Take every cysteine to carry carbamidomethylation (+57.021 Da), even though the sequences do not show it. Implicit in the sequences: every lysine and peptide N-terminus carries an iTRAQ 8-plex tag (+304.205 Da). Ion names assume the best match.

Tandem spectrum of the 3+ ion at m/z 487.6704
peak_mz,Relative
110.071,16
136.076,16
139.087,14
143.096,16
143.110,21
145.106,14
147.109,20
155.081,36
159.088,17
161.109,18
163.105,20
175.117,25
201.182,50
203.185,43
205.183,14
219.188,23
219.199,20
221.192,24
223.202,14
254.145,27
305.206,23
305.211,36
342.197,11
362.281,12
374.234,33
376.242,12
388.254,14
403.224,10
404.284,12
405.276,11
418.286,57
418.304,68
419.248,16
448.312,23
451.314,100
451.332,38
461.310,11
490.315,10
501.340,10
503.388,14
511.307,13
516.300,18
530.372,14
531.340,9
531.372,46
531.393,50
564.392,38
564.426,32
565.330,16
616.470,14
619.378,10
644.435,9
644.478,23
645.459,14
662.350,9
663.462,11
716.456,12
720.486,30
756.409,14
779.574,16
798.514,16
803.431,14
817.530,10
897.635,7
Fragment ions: 451.314 [y1]; 564.392 [y2]; 663.462 [y3]; 720.486 [y4]; 817.530 [y5]; 418.286 [b1]; 531.372 [b2]; 798.514 [b5]; 503.388 [a2]; 616.470 [a3]; 254.145 [int PGV]; 305.211 [intact tag]
ID: LLLPGVIK (near certain)
From protein: DNA ligase (LIG3, A0ABI7YAX6)
Species: Felis catus
Observed mass: 1459.989 Da
Stretches of unproven order: none

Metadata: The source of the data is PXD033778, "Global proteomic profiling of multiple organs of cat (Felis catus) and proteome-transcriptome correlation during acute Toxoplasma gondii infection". The sample was sourced from Felis catus. Cats were orally infected with Toxoplasma gondii PRU cysts or given PBS, and six organs were harvested on day 7 post-infection. iTRAQ 8-plex proteomics compared infected and control cats in each organ. The sample: time: 7 days post-infection. Protease: trypsin. Instrument | TripleTOF 5600.